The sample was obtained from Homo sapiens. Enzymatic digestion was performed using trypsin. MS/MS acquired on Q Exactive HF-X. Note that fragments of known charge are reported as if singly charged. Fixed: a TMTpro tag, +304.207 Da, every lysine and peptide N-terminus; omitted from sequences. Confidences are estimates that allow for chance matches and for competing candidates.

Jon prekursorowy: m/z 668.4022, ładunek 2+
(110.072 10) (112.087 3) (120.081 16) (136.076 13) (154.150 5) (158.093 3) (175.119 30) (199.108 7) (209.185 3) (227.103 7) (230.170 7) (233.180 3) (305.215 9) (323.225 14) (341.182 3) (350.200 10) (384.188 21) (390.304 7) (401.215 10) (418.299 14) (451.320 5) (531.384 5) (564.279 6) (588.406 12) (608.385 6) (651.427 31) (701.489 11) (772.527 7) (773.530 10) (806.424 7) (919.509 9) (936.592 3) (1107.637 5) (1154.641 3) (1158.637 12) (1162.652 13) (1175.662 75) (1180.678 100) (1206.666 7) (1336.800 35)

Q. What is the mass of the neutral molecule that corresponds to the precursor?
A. 1334.790 Da, i.e. (m/z − 1.00728) × 2.

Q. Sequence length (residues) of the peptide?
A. Peptide length = 9 residues.

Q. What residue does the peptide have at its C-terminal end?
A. R = arginine.

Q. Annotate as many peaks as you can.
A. 175.119 is y(1), 401.215 is y(3), 564.279 is y(4), 418.299 is b(1), 531.384 is b(2), 588.406 is b(3), 701.489 is b(4), 772.527 is b(5), 158.093 is y(1)-NH3, 384.188 is y(3)-NH3, 390.304 is a(1), 112.087 is imm. R-NH3, 136.076 is imm. Y, 305.215 is intact tag

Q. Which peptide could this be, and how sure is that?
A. LLGLAYPER
Assignment confidence: firm, 99%
Also possible: none close

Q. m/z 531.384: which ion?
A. The signal at m/z 531.384 corresponds to b(2), namely the first 2 residues (LL), charge 1+.

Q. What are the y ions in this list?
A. y1, y3 and y4.

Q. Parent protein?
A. ATP-binding cassette sub-family B member 10, mitochondrial (ABCB10, Q9NRK6), residues 160 to 168.

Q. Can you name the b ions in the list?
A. b1, b2, b3, b4 and b5.